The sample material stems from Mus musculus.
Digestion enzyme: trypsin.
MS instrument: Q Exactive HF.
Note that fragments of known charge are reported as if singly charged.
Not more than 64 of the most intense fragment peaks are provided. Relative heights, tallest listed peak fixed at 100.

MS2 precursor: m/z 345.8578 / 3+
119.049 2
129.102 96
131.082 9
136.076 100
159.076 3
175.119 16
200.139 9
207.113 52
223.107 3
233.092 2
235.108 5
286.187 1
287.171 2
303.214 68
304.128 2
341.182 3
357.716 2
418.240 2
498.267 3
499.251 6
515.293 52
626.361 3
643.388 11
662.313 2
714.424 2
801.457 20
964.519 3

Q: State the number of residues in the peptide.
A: It contains 9 residues.

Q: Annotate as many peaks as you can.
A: 175.119 = y1; 303.214 = y2; 418.240 = y3; 515.293 = y4; 643.388 = y5; 714.424 = y6; 357.716 = y6²⁺; 801.457 = y7; 964.519 = y8; 235.108 = b2; 286.187 = y2-NH3; 498.267 = y4-NH3; 626.361 = y5-NH3; 304.128 = b3-H2O; 207.113 = a2; 131.082 = int SA-CO; 159.076 = int SA; 200.139 = int AK; 287.171 = int SAK; 341.182 = int KPD; 136.076 = immonium Y

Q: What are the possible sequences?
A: AYSAKPDKR
Estimated confidence: 99%
Alternative assignments: -